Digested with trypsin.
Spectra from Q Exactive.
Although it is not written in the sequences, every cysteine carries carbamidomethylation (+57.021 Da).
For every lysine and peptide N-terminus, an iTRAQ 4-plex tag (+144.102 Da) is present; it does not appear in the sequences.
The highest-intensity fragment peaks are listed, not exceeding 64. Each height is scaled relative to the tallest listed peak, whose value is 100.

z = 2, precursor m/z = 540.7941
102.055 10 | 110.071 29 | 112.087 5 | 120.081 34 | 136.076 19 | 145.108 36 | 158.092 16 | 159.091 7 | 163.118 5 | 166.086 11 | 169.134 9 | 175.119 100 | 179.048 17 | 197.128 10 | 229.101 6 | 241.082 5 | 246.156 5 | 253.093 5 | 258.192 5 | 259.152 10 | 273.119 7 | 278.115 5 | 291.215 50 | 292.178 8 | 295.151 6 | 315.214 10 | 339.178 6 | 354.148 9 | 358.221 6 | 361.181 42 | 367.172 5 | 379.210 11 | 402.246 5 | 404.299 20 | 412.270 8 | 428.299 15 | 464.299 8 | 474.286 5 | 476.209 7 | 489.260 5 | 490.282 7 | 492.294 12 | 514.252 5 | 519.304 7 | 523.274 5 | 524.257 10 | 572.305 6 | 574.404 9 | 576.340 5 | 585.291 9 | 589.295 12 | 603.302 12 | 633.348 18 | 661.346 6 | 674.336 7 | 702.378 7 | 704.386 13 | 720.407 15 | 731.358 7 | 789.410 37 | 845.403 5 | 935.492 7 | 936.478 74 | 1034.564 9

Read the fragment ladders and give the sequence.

With a charge of 2+, the precursor at m/z 540.7941 amounts to 1079.574 Da as a neutral molecule.

y ladder as read from the C-terminus, with water plus a proton (19.018) as the base:
y1 175.119: +156.101 = R
y 361.181: +186.062 = a gap, perhaps W, or A + D, or E + G
y 476.209: +115.028 = D
y 589.295: +113.086 = L/I
y 702.378: +113.083 = L/I
y 789.410: +87.032 = S
Spacing between the final y ion and MH+: 291.17 = F with the terminal +144.10

b series, read from the N-terminus, beginning at a proton (1.007):
b1 292.178: +291.171 = F with the terminal +144.10
b2 379.210: +87.032 = S
b3 492.294: +113.084 = L/I
b5 720.407: +228.113 = a gap, perhaps D + L/I, or E + V, or M + P
Between the last b ion and the whole peptide (MH+ - H2O): 342.16 = a gap, perhaps R + W

Reading, N- to C-terminus: FSLLD<186.062>R (unresolved stretches are given as masses). Mass does not tell L from I, so L stands for either.

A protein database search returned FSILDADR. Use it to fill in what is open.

AD accounts for the 186.062 gap (calc. 186.064).
Its calculated mass is 1079.573 Da, and the precursor gives 1079.574.

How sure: 99%
Peaks accounted for: 175.119 y1; 361.181 y3; 476.209 y4; 589.295 y5; 295.151 y5++; 702.378 y6; 789.410 y7; 292.178 b1; 379.210 b2; 492.294 b3; 720.407 b5; 158.092 y1-NH3; 273.119 y2-NH3; 474.286 b3-H2O; 464.299 a3; 112.087 immonium R-NH3; 120.081 immonium F; 145.108 whole tag